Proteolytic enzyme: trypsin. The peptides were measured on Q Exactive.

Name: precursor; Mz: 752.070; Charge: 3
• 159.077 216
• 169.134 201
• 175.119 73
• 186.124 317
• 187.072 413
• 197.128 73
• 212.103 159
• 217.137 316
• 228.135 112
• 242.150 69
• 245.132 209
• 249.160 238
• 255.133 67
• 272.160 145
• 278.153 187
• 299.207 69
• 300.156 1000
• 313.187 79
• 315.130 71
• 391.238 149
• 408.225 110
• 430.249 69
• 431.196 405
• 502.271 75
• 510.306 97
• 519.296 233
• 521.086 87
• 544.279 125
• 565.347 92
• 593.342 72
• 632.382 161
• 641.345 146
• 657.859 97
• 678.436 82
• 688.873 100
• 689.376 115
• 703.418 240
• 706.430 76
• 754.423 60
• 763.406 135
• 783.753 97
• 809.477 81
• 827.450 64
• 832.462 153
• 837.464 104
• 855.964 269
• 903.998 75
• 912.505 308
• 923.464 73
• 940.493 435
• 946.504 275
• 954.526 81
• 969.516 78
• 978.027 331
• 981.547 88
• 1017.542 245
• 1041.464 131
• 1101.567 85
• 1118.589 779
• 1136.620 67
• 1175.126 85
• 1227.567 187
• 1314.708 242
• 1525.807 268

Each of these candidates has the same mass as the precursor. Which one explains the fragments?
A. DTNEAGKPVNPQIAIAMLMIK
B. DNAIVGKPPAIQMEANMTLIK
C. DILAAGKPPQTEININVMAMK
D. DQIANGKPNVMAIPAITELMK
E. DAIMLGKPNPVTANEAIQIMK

Candidate E: DAIMLGKPNPVTANEAIQIMK. Count of matched b and y ions: 1 for A, 0 for B, 1 for C, 2 for D and 23 for E.

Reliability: 99%
Interpreted peaks: 300.156 -> b3 | 1118.589 -> y10 | 940.493 -> b9 | 187.072 -> b2 | 431.196 -> b4 | 978.027 -> y18++ | 186.124 -> internal GK | 217.137 -> internal IM-CO | 912.505 -> y17++ | 946.504 -> y8 | 855.964 -> y16++ | 1525.807 -> y14 | 1017.542 -> y9 | 1314.708 -> y12 | 703.418 -> y6 | 519.296 -> y4 | 159.077 -> a2 | 245.132 -> internal IM | 169.134 -> internal PV-CO | 278.153 -> y2 | 632.382 -> y5 | 212.103 -> internal PN | 832.462 -> y7 | 391.238 -> y3 | 272.160 -> a3 | 763.406 -> y14++ | 544.279 -> b5 | 408.225 -> internal PNPV | 657.859 -> y12++ | 1101.567 -> y10-NH3 | 313.187 -> internal AIQ | 969.516 -> y18-NH3++ | 903.998 -> y17-NH3++ | 502.271 -> y4-NH3 | 197.128 -> internal PV | 923.464 -> b9-NH3 | 315.130 -> internal ANE | 242.150 -> internal IQ | 430.249 -> internal MLGK | 299.207 -> internal LGK | 1136.620 -> b11 | 827.450 -> y15++